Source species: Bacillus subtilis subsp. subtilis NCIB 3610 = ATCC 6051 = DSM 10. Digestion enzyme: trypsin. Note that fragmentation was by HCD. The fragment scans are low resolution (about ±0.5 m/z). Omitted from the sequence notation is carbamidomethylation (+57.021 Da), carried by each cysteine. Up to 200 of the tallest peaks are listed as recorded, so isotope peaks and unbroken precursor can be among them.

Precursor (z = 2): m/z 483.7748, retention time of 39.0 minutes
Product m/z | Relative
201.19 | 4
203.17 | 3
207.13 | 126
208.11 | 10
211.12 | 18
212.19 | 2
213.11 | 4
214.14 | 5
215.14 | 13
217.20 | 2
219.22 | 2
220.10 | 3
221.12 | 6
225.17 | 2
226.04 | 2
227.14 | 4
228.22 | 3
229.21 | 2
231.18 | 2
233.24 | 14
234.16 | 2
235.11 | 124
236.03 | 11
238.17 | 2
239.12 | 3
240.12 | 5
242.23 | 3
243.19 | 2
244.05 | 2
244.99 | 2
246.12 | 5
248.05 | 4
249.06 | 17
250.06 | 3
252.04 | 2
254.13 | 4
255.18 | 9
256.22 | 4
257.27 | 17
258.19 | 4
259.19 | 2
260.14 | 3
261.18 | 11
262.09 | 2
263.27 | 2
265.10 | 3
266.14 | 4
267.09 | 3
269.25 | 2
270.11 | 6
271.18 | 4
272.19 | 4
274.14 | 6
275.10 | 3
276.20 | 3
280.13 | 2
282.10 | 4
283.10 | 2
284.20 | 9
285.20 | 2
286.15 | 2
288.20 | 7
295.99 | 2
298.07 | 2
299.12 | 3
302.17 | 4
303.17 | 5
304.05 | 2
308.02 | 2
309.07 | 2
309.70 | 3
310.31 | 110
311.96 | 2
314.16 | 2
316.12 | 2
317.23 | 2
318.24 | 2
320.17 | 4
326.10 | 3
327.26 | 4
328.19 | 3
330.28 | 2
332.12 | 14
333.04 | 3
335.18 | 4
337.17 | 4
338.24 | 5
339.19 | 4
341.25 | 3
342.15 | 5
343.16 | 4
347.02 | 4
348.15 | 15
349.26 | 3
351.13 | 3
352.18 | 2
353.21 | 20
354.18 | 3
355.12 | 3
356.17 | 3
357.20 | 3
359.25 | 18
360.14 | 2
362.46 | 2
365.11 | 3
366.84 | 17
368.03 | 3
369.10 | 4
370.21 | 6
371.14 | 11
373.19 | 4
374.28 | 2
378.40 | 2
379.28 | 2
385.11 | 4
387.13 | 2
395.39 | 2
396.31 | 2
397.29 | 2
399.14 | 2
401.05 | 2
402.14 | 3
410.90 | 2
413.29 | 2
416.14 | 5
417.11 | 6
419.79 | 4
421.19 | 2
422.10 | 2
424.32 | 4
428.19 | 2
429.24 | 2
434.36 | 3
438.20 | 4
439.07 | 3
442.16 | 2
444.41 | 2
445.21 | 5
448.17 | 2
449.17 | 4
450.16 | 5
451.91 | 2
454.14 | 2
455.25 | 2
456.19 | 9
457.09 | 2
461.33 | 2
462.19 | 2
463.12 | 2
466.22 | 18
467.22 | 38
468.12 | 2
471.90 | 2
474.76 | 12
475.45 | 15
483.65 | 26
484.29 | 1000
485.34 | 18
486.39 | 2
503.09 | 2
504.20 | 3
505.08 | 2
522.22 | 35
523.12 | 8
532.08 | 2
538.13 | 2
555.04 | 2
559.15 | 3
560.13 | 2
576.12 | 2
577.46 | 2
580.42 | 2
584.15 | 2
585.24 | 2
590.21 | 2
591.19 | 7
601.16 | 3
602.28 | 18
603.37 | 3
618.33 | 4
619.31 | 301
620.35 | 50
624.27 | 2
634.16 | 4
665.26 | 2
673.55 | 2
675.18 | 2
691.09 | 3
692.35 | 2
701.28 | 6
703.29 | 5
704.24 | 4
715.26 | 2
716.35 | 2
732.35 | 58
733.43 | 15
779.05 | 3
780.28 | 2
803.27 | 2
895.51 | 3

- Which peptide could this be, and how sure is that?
  AYLPYALR
How sure: 99%

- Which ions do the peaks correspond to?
  207.13 is a2, 235.11 is b2, 288.20 is y2, 310.31 is y5++, 348.15 is b3, 359.25 is y3, 360.14 is y3 isotope, 366.84 is y6++, 474.76 is parent-H2O++, 522.22 is y4, 523.12 is y4 isotope, 602.28 is y5-NH3, 603.37 is y5-NH3 isotope, 619.31 is y5, 620.35 is y5 isotope, 732.35 is y6, 733.43 is y6 isotope

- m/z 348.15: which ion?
  At m/z 348.15 the ion is b3, which denotes the first 3 residues (AYL), charge 1+.

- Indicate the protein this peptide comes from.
  HTH-type transcriptional regulator CitR (citR, P39127), residues 63 to 70.

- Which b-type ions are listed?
  b2 and b3.

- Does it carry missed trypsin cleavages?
  No missed sites.